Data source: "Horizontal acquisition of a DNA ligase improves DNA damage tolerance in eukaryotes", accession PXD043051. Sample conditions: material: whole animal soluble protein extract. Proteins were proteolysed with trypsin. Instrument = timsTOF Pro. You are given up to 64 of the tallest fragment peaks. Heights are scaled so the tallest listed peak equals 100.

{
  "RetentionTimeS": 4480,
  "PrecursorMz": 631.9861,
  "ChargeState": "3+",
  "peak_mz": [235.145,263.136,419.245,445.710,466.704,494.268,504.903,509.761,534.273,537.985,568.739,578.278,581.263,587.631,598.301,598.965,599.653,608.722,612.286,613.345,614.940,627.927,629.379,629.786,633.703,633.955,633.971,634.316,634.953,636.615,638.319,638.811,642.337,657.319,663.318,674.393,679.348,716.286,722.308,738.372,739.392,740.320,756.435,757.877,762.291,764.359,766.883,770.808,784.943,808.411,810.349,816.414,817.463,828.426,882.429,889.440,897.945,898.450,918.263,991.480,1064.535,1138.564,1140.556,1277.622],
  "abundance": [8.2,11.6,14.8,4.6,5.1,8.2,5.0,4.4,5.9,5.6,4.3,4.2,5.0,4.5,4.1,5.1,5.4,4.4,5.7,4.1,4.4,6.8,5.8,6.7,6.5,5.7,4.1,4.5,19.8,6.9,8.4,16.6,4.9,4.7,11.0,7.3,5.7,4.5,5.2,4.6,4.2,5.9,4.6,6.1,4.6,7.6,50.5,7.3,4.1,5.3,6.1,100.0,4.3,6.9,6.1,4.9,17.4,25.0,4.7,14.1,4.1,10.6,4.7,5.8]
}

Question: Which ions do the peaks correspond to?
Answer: 816.414 y14^2; 766.883 y13^2; 898.450 y15^2+i; 897.945 y15^2; 419.245 y3; 991.480 y8; 263.136 b2; 663.318 y5; 1138.564 y9; 638.319 y10^2; 235.145 a2; 764.359 y6; 629.786 y10-NH3^2; 757.877 y13-H2O^2; 534.273 y4; 598.965 y15^3; 889.440 y15-NH3^2; 738.372 b13^2

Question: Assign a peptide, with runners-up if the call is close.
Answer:
- VYVGSLHFNITEDMLR (confidence 99%)